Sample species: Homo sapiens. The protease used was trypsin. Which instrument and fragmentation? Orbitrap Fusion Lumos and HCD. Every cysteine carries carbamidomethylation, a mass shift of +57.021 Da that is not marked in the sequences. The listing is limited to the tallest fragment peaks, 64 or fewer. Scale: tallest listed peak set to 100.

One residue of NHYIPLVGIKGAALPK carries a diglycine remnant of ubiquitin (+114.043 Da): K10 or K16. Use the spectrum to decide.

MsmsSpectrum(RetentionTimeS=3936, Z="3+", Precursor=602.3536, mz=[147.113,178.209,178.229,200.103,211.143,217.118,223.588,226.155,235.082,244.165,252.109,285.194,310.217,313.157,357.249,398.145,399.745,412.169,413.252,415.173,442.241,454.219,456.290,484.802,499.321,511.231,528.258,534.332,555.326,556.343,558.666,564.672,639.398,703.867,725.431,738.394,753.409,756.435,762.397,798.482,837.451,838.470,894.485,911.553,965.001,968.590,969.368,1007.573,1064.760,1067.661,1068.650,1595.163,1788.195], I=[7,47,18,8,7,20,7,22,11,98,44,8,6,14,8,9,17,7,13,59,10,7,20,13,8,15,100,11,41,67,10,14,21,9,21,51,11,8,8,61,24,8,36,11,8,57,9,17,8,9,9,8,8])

Localized to K10: NHYIPLVGIK(+114.04)GAALPK. The assignment to K10 agrees with y2 at 244.165, y3 at 357.249 and y6 at 556.343, while the assignment to K16 does not.

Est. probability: 99%
What each peak is:
ion	m/z
b4	528.26
y2	244.17
y6	556.34
y7	798.48
b3	415.17
y9	968.59
b6	738.39
b2	252.11
b8	894.49
b7	837.45
y2-H2O	226.16
y12 2+	639.40
y8 2+	456.29
b9	1007.57
y7 2+	399.75
b4-NH3	511.23
b5 2+	313.16
GIK(+114.04) internal	413.25
y9 2+	484.80
y10 2+	534.33
y8	911.55
b2-NH3	235.08
K(+114.04)GAA internal	442.24
y10	1067.66
b3-NH3	398.15
y3	357.25
y5	499.32
GAA internal	200.10
IP internal	211.14
y1	147.11